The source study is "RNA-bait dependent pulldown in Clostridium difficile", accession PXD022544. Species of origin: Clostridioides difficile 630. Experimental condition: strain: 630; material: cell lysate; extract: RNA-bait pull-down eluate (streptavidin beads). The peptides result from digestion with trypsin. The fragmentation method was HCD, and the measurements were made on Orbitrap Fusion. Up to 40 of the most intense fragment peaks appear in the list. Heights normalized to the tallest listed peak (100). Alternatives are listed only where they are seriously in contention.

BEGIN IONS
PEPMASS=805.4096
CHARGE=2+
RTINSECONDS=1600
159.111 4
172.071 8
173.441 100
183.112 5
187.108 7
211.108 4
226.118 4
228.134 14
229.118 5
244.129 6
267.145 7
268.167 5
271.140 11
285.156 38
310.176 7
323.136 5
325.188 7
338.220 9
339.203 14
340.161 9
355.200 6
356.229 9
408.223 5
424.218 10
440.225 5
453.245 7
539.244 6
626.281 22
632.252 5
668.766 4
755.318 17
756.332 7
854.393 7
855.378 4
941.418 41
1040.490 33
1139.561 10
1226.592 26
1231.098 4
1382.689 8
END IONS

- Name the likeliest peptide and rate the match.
  1) INGVSVVSVESDNYK (99%)

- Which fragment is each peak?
  310.176 = y2 +YK, 424.218 = y3 +N, 539.244 = y4 +D, 626.281 = y5 +S, 755.318 = y6 +E, 854.393 = y7 +V, 941.418 = y8 +S, 1040.490 = y9 +V, 1139.561 = y10 +V, 1226.592 = y11 +S, 1382.689 = y13 +GV, 228.134 = b2 +IN, 285.156 = b3 +G, 211.108 = b2-NH3, 267.145 = b3-H2O, 453.245 = b5-H2O, 172.071 = internal-NG, 187.108 = internal-VS, 226.118 = internal-GVS-H2O, 229.118 = internal-VE, 244.129 = internal-GVS, 271.140 = internal-NGV

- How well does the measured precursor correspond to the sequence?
  Calc. m/z 805.4070, error +3.2 ppm.